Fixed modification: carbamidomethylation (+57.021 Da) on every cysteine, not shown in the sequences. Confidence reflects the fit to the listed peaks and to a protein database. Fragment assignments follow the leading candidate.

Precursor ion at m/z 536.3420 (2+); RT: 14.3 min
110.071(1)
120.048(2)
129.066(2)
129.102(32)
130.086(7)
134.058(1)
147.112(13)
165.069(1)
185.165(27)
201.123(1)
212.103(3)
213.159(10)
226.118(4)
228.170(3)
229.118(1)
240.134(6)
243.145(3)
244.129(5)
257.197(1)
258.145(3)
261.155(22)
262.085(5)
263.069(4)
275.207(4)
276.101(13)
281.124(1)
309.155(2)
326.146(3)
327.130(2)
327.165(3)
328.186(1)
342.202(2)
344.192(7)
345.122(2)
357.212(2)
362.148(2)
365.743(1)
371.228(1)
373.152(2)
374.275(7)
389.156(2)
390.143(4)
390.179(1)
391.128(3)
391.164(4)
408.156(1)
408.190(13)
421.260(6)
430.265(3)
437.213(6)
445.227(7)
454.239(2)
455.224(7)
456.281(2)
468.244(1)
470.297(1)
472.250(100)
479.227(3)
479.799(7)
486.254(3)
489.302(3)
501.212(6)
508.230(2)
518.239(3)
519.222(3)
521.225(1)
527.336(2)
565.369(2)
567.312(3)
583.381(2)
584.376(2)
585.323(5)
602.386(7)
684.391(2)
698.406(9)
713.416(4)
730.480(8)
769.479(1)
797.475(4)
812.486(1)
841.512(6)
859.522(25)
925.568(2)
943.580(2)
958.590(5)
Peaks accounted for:
| m/z | ion |
|---|---|
| 147.112 | y1 |
| 275.207 | y2 |
| 374.275 | y3 |
| 489.302 | y4 |
| 602.386 | y5 |
| 730.480 | y6 |
| 365.743 | y6++ |
| 859.522 | y7 |
| 430.265 | y7++ |
| 958.590 | y8 |
| 479.799 | y8++ |
| 213.159 | b2 |
| 342.202 | b3 |
| 470.297 | b4 |
| 583.381 | b5 |
| 698.406 | b6 |
| 797.475 | b7 |
| 925.568 | b8 |
| 129.102 | y1-H2O |
| 130.086 | y1-NH3 |
| 257.197 | y2-H2O |
| 584.376 | y5-H2O |
| 841.512 | y7-H2O |
| 421.260 | y7-H2O++ |
| 565.369 | b5-H2O |
| 185.165 | a2 |
| 769.479 | a7 |
| 527.336 | prec-H2O++ |
| 328.186 | int LDV |
| 357.212 | int VEK |
| 371.228 | int EKL |
| 456.281 | int KLDV |
| 486.254 | int EKLD |
Assignment: LVEKLDVKK
Match confidence: 99%
Close rivals: none
Mods: none
Calculated mass: 1070.6699 Da
Precursor error: -0.5 ppm
Explained intensity: 42%
Backbone bonds with an ion: 8 of 8
Protein match: Fermitin family homolog 2 (FERMT2, Q96AC1)
Protein's organism: Homo sapiens
Precursor neutral mass: 1070.669 Da
Order not shown by the fragments: none

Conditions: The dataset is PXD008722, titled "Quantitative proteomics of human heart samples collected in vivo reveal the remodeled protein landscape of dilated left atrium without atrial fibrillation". The sample was sourced from Homo sapiens. The enzyme used for digestion was trypsin. Precursors were fragmented using HCD; instrument: Q Exactive.